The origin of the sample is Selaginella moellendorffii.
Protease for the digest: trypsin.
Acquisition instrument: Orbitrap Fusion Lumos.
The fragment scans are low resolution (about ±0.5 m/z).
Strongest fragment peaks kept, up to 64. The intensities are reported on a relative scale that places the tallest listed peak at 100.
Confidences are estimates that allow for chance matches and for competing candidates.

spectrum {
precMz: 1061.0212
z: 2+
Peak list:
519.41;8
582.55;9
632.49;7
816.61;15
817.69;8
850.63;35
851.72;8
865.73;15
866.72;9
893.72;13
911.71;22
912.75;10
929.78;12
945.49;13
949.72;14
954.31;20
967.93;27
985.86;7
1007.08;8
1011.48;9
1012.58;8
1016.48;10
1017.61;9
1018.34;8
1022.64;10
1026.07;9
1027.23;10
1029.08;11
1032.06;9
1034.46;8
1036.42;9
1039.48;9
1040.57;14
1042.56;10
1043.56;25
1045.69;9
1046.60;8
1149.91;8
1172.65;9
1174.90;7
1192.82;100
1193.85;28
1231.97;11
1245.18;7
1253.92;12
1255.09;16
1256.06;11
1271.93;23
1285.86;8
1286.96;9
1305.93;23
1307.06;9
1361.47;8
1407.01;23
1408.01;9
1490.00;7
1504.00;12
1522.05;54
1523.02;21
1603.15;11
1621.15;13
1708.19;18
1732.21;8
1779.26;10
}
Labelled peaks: 519.41 y5+; 632.49 y6+ +L; 850.63 y7+ +W[Dioxidation]; 949.72 y8+ +V; 1192.82 y10+ +EN; 1305.93 y11+ +I; 1407.01 y12+ +T; 1522.05 y13+ +D; 1621.15 y14+ +V; 1708.19 y15+ +S; 1779.26 y16+ +A; 954.31 y17++ +Q; 816.61 b8+; 929.78 b9+ +I; 1271.93 b12+ +ENV; 1490.00 b13+ +W[Dioxidation]; 1603.15 b14+ +L; 1732.21 b15+ +E; 1174.90 y10-H2O+; 1504.00 y13-H2O+; 582.55 b6-H2O+; 911.71 b9-H2O+; 1253.92 b12-H2O+; 817.69 b8+ 13C; 851.72 y7+ 13C; 1193.85 y10+ 13C; 1307.06 y11+ 13C; 1408.01 y12+ 13C; 1523.02 y13+ 13C
Interpretation: TLQASVDTIENVW[Dioxidation]LEEGGK
How sure: 0.90
Mods: dioxidation on W13 | Elemental formula: C91H145N23O35 | Precursor error: +0.2 ppm | Intensity explained: 59% | Bond coverage: 13 of 18 | Order not fixed by the main ion series: T1-L2, E10-N11, E16-K19